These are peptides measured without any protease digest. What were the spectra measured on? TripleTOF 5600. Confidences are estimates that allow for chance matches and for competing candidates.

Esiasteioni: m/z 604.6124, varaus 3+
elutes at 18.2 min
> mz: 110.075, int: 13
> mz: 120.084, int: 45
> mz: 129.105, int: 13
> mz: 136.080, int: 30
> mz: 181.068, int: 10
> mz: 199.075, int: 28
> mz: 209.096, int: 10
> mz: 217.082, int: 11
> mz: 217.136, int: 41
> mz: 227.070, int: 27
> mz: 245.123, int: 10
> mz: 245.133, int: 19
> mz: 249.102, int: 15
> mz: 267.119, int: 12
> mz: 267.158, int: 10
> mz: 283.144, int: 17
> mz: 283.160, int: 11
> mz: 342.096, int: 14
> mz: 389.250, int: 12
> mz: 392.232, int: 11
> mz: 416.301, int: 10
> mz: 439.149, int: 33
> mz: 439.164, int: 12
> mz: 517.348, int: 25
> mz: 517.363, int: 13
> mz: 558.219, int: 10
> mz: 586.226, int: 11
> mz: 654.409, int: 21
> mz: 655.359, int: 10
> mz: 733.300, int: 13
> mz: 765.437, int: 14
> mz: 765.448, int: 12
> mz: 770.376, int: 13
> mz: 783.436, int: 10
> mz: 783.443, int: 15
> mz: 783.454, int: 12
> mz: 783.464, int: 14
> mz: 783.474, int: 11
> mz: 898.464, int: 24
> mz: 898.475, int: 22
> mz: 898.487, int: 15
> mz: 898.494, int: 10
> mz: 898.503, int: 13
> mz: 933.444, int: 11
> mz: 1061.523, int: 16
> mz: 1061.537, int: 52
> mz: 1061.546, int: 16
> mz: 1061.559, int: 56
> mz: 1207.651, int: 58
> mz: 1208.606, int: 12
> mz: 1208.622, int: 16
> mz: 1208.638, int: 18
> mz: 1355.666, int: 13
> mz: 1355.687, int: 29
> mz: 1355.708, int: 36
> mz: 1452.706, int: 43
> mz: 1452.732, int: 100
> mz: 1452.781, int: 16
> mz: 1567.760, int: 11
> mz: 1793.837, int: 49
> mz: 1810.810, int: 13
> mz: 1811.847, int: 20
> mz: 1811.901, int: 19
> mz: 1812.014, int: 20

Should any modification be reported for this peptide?
No modifications to list.

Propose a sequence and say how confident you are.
{"EDDPFFYDEHTLRK": "almost certain, 99%"}

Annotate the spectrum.
- 416.30: y3
- 517.35: y4
- 654.41: y5
- 783.44: y6
- 392.23: y6++
- 898.48: y7
- 1061.54: y8
- 1208.61: y9
- 1355.67: y10
- 1452.73: y11
- 1567.76: y12
- 129.11: y1-H2O
- 765.44: y6-H2O
- 227.07: b2-H2O
- 342.10: b3-H2O
- 439.15: b4-H2O
- 586.23: b5-H2O
- 733.30: b6-H2O
- 217.08: a2
- 1811.85: parent

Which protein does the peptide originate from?
FXYD domain-containing ion transport regulator 5 (FXYD5, Q96DB9), residues 131 to 144.

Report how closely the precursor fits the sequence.
Using the theoretical m/z of 604.6127, one obtains an error of -0.5 ppm.

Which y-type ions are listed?
y3, y4, y5, y6, y7, y8, y9, y10, y11 and y12.